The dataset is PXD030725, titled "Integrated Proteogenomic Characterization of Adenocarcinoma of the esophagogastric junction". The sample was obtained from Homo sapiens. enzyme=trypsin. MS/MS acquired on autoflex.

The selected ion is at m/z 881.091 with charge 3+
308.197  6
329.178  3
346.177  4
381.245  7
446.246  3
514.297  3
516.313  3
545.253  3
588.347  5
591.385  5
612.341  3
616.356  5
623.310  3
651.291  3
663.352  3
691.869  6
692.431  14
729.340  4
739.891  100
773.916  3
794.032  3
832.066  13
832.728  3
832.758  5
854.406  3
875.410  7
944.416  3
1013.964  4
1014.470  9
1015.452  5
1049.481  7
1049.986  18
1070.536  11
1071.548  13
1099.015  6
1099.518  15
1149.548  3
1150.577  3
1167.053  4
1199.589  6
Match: FPTVVAGFDLVGHEDTGHSLHDYK (90%)
Mods: none
Elemental formula: C120H173N31O37
Calculated mass: 2640.2609 Da
Matched intensity: 17%
Bond coverage: 7 of 23
Measured neutral mass: 2640.251 Da
Residues whose order the peaks leave open: P2-T3, G7-D9, L10-H13, E14-K24
Fragment assignments:
y23 3+: 832.066
y18 2+ iso1: 1014.470
precursor-NH3 3+: 875.410
y19 2+: 1049.481
y20 2+: 1099.015
b3: 346.177
y18 2+: 1013.964
y11 2+: 651.291
y15 2+: 854.406